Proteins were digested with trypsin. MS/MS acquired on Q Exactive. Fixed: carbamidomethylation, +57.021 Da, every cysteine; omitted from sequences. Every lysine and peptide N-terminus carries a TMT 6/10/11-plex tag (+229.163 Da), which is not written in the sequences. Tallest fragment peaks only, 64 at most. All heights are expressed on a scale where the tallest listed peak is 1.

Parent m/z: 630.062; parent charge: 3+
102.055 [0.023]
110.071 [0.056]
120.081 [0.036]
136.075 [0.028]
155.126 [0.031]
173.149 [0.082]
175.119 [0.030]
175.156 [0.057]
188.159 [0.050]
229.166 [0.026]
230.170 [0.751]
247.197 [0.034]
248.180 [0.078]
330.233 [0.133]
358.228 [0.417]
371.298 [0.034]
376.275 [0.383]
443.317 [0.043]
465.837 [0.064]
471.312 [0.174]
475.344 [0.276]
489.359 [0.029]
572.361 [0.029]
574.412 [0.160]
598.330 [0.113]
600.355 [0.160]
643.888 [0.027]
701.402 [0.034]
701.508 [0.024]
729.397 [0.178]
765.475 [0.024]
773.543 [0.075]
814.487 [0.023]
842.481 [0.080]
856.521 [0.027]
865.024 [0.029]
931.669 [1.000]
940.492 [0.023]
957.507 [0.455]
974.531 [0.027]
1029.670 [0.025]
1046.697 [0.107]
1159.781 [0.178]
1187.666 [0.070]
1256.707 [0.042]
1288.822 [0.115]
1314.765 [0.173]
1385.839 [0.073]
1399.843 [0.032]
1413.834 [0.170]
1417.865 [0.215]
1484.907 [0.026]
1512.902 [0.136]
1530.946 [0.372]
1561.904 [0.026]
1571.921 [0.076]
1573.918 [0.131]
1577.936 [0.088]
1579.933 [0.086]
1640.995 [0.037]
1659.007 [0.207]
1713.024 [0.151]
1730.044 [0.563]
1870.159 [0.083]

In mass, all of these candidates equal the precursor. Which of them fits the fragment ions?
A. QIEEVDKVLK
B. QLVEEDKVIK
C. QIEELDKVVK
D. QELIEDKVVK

The answer is C, QIEELDKVVK.

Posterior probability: 99%
Assigned peaks: Imm-E (102.055) | cleaved tag (230.170) | a1 (330.233) | b1 (358.228) | y1 (376.275) | a2 (443.317) | b2 (471.312) | y2 (475.344) | a3 (572.361) | y3 (574.412) | b3 (600.355) | a4 (701.402) | b4 (729.397) | a5 (814.487) | b5 (842.481) | y4 (931.669) | b6 (957.507) | y5-17 (1029.670) | y5 (1046.697) | y6 (1159.781) | y7 (1288.822) | b7 (1314.765) | a8 (1385.839) | y8-18 (1399.843) | b8 (1413.834) | y8 (1417.865) | a9 (1484.907) | b9 (1512.902) | y9 (1530.946)